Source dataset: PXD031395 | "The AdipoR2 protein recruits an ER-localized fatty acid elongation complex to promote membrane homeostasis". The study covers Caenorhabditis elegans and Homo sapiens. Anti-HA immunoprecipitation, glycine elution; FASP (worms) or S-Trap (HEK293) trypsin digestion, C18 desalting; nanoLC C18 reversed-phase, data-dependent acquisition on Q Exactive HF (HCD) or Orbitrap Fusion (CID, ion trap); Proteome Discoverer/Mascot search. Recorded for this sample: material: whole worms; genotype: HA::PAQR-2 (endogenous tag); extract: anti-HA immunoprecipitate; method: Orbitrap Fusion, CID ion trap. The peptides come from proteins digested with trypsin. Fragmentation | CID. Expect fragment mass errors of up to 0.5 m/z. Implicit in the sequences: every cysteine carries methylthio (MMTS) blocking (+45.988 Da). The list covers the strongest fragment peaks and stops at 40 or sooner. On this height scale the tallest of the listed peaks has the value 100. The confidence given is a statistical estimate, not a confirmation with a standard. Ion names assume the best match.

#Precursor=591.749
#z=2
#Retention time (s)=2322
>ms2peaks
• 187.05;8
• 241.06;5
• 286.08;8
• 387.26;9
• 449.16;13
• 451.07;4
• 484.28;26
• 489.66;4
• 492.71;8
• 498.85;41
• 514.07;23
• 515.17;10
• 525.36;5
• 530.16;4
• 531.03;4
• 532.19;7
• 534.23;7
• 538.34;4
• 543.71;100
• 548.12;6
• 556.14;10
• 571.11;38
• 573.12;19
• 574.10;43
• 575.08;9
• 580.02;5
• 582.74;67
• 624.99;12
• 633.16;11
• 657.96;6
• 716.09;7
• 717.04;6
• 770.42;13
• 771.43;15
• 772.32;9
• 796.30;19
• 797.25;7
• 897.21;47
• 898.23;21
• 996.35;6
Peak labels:
484.28: y4
633.16: y5 +C
796.30: y6 +Y
897.21: y7 +T
449.16: y7++
996.35: y8 +V
498.85: y8++
534.23: y9++ +A
187.05: b2 +DA
286.08: b3 +V
387.26: b4 +T
489.66: y8-H2O++
525.36: y9-H2O++
532.19: b5-H2O
582.74: precursor-H2O++
797.25: y6 13C
898.23: y7 13C
Ranking:
  DAVTYCEHAK 99%
Mods: only the fixed ones
Molecular formula: C49H75N13O17S2
Theoretical neutral mass: 1181.4845 Da
Organism: Caenorhabditis elegans
Observed mass: 1181.483 Da